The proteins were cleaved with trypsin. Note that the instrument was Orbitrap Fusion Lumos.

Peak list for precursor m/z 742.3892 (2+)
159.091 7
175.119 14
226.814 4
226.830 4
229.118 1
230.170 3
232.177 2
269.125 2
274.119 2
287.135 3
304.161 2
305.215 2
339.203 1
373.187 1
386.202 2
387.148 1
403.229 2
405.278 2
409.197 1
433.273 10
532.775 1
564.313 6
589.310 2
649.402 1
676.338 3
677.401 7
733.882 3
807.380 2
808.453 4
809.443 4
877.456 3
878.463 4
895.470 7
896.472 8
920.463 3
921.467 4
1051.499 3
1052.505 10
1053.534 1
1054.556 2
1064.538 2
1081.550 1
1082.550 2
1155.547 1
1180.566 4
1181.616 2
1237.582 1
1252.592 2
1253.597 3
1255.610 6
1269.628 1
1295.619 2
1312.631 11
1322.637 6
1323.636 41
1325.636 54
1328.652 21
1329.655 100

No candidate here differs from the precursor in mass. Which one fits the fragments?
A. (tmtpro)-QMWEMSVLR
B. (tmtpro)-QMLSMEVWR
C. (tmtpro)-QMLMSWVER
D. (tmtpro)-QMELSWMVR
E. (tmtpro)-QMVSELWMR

Answer: C
How many b and y ions match? 5 for A, 9 for B, 13 for C, 5 for D and 5 for E.

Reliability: 0.99
Ions assigned: y1 175.119 | y2 304.161 | y3 403.229 | y4 589.310 | y5 676.338 | y6 807.380 | y7 920.463 | y8 1051.499 | b1 433.273 | b2 564.313 | b3 677.401 | b5 895.470 | b6 1081.550 | y2-17 287.135 | y3-17 386.202 | b5-18 877.456 | a1 405.278 | a3 649.402 | parent-17^2+ 733.882 | int. SWV 373.187 | imm W 159.091 | cleaved tag 305.215